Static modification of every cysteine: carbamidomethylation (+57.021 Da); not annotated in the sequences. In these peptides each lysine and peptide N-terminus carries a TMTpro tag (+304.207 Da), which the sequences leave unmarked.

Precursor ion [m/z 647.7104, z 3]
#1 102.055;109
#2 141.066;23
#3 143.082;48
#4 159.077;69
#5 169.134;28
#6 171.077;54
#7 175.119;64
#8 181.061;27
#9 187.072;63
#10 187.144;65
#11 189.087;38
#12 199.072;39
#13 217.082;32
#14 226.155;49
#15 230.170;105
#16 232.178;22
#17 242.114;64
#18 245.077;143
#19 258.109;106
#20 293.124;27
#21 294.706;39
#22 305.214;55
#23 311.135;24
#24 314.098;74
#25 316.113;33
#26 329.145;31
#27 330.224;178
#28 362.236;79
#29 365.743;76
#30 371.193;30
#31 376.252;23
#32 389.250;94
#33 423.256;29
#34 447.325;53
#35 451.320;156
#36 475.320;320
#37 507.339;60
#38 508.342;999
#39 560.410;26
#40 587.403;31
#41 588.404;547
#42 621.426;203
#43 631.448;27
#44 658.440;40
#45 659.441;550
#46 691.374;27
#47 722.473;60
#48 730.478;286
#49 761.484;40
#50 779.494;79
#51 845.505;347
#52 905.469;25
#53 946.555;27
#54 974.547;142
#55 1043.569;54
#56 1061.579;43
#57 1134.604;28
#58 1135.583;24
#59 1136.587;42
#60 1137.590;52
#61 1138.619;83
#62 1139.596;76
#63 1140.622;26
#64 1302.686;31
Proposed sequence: GILAADESTGTIGK [99%]
Modified residues: only the fixed ones
Error: +0.9 ppm
Intensity explained: 76%
Cleavages seen: 13 of 13
Neutral mass: 1940.109 Da
What each peak is:
102.06,E immonium
141.07,int(TG-H2O)
143.08,int(AA)
159.08,int(TG)
171.08,int(ST-H2O)
187.07,int(AD)
189.09,int(ST)
199.07,int(ES-H2O)
217.08,int(ES)
245.08,int(DE)
258.11,int(AAD)
305.21,intact tag
316.11,int(ADE)
362.24,b1
371.19,int(LAAD)
447.33,a2
451.32,y1
475.32,b2
508.34,y2
560.41,a3
588.40,b3
621.43,y3
631.45,a4
659.44,b4
722.47,y4
730.48,b5
761.48,y5-H2O
779.49,y5
845.51,b6
946.56,a7
974.55,b7
1043.57,b8-H2O
1061.58,b8
1302.69,b11-H2O

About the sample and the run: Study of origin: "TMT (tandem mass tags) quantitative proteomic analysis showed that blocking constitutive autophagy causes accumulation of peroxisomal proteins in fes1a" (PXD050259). The sample is from Arabidopsis thaliana. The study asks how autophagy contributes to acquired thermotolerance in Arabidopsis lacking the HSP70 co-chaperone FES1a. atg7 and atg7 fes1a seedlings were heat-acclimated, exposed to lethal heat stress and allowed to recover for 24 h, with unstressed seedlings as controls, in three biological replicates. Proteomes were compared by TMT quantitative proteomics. The sample: material: seedlings; medium: MS solid medium. Protein cleavage by trypsin. Fragmentation by HCD; spectra measured on Q Exactive HF.